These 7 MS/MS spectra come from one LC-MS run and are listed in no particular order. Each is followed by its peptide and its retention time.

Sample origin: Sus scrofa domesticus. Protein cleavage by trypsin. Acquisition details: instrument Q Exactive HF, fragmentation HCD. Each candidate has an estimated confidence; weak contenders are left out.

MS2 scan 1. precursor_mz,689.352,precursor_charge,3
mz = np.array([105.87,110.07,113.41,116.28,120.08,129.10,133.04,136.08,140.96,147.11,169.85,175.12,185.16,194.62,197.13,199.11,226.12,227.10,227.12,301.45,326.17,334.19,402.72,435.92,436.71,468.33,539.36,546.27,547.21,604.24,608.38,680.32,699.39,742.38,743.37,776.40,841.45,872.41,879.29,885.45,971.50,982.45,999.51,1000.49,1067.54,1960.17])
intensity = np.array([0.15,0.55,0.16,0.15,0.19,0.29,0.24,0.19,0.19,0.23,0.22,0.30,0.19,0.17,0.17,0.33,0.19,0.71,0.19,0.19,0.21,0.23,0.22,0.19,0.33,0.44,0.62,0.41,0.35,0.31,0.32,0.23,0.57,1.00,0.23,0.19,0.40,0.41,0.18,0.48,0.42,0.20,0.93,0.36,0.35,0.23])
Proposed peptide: RVVIAC(cam)EGNPEVPVHFDK
Confidence: 99%
Fragment ions: 742.38 y6, 999.51 b9, 227.10 int(PE), 539.36 b5, 699.39 b6, 110.07 Imm-H, 885.45 b8, 468.33 b4, 971.50 a9, 546.27 y4, 841.45 y7, 1067.54 y9, 199.11 int(PE-CO), 129.10 y1-H2O, 133.04 Imm-C(cam), 334.19 int(PVH), 147.11 y1, 120.08 b2-NH3(2+), 197.13 int(VP)
Recorded at 76.2 min

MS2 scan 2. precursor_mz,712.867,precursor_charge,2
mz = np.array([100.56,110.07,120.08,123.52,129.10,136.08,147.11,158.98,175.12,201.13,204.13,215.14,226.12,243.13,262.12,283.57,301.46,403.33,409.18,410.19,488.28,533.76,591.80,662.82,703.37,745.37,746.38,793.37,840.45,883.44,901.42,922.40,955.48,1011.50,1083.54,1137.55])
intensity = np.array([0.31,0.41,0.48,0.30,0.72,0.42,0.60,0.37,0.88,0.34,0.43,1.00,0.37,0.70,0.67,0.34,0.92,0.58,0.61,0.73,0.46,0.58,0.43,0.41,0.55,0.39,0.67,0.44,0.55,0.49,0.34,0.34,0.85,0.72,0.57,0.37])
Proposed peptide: EIVQDGNHMIIR
Confidence: 99%
Fragment ions: 215.14 a2, 175.12 y1, 955.48 y8, 243.13 b2, 533.76 y9-NH3(2+), 1083.54 y9, 840.45 y7, 591.80 y10(2+), 110.07 Imm-H, 1137.55 b10
Recorded at 65.5 min

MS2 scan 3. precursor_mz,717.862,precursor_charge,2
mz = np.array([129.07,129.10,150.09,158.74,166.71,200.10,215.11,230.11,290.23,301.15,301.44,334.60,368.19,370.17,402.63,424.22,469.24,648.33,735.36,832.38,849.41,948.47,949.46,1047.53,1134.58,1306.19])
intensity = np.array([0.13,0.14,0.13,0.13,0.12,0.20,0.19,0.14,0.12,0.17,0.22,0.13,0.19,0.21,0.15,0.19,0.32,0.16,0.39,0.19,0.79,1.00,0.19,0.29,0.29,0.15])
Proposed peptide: AGATSVVNSSGGTQAK
Confidence: 99%
Fragment ions: 948.47 y10, 849.41 y9, 735.36 y8, 469.24 b6-H2O, 1134.58 y12, 370.17 b5-H2O, 200.10 b3, 832.38 y9-NH3, 368.19 y8(2+), 301.15 b4, 648.33 y7, 230.11 int(TQ), 129.10 y1-H2O, 129.07 b2
Recorded at 35.9 min

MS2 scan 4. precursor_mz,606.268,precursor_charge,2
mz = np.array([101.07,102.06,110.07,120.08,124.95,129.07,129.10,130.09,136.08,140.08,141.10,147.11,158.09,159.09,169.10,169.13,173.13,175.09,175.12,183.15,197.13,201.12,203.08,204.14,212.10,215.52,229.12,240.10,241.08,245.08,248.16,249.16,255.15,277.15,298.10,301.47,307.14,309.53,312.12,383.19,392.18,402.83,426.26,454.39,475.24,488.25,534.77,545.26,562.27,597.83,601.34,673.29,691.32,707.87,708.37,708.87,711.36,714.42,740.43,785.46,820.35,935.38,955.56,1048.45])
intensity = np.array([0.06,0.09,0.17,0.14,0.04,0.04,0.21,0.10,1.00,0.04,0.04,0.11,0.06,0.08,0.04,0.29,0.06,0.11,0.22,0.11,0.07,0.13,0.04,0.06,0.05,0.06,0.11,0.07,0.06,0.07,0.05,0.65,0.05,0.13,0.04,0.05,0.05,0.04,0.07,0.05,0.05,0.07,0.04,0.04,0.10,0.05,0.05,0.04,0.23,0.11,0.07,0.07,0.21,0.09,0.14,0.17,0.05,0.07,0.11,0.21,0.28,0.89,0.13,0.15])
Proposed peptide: YLDEESGGWR
Confidence: 99%
Fragment ions: 136.08 Imm-Y, 935.38 y8, 249.16 a2, 820.35 y7, 562.27 y5, 175.12 y1, 691.32 y6, 1048.45 y9, 201.12 int(LD-CO), 277.15 b2, 229.12 int(LD), 475.24 y4, 102.06 Imm-E, 159.09 Imm-W, 245.08 int(DE), 673.29 y6-H2O, 158.09 y1-NH3, 392.18 b3
Recorded at 72.2 min

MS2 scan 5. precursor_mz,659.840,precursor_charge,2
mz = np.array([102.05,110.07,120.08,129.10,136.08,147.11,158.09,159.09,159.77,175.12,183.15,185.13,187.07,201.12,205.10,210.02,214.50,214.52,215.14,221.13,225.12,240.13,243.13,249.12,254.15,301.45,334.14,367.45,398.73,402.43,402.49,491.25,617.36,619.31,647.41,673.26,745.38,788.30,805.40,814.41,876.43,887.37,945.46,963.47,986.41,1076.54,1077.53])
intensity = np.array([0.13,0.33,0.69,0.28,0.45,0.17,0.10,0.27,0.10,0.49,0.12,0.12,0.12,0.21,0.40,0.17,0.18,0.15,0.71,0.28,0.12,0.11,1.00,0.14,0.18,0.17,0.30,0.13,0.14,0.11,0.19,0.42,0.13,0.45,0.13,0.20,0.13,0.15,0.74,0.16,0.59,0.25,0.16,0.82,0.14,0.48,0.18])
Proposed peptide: LELSAWQGSATR
Confidence: 99%
Fragment ions: 243.13 b2, 963.47 y9, 805.40 y7, 215.14 a2, 876.43 y8, 175.12 y1, 1076.54 y10, 619.31 y6, 491.25 y5, 159.09 Imm-W, 201.12 int(LS), 102.05 Imm-E, 225.12 b2-H2O, 158.09 y1-NH3
Recorded at 85.8 min

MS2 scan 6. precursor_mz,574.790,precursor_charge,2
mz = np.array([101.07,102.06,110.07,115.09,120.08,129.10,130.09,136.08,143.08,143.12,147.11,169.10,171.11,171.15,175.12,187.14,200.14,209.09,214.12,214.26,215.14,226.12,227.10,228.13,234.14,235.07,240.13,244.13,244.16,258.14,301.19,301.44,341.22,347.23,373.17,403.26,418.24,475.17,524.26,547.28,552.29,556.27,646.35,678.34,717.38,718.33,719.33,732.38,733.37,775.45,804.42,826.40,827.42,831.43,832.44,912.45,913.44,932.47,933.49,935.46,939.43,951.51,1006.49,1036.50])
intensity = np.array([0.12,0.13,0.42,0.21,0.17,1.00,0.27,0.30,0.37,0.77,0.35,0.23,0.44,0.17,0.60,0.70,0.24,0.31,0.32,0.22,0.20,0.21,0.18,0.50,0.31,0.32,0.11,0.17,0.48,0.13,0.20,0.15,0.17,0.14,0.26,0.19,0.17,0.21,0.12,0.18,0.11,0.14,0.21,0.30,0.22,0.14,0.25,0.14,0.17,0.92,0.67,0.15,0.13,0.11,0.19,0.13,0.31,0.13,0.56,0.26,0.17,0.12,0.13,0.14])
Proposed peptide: AAAMSAVEAATR
Confidence: 99%
Fragment ions: 804.42 y8, 175.12 y1, 143.08 b2, 214.12 b3, 935.46 y9, 717.38 y7, 646.35 y6, 115.09 a2, 547.28 y5, 418.24 y4, 1006.49 y10, 102.06 Imm-E
Recorded at 62.3 min

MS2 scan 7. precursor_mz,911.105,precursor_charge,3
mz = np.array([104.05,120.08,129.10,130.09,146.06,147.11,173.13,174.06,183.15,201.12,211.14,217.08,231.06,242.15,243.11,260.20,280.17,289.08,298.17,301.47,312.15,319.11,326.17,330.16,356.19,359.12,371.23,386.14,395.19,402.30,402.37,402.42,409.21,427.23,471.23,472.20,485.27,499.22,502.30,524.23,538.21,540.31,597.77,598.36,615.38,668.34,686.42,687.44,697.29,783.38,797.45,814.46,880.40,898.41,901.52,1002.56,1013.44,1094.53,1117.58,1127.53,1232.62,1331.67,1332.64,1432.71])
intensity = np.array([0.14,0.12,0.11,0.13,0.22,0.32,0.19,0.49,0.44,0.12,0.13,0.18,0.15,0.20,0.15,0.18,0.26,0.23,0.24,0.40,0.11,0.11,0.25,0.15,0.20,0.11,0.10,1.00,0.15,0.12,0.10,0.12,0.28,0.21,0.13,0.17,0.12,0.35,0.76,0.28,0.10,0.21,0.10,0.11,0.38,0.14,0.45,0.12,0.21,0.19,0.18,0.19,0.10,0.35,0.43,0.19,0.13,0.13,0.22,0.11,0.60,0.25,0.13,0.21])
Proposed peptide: (ac)-MDPLSELQDDLTVDDTSQALNQLK
Confidence: 99%
Fragment ions: 386.14 b3, 502.30 y4, 1232.62 y11, 174.06 b1, 686.42 y6, 183.15 int(PL-CO), 901.52 y8, 615.38 y5, 499.22 b4, 147.11 y1, 280.17 int(PLS-H2O), 1331.67 y12, 326.17 int(DPL), 298.17 int(PLS), 289.08 b2, 1117.58 y10, 146.06 a1, 697.29 b6-H2O, 1432.71 y13, 427.23 int(QALN), 356.19 int(LNQ), 242.15 int(LQ), 173.13 int(LS-CO), 1002.56 y9, 814.46 y7, 797.45 y7-NH3, 217.08 int(SE), 260.20 y2, 472.20 int(LQDD), 330.16 int(LSE), 231.06 int(DD), 243.11 int(NQ), 104.05 Imm-M, 130.09 y1-NH3, 471.23 a4, 211.14 int(PL), 201.12 int(LS), 485.27 y4-NH3, 598.36 y5-NH3, 359.12 int(QDD), 312.15 int(LSE-H2O), 129.10 y1-H2O, 371.23 y3-NH3
Recorded at 183.3 min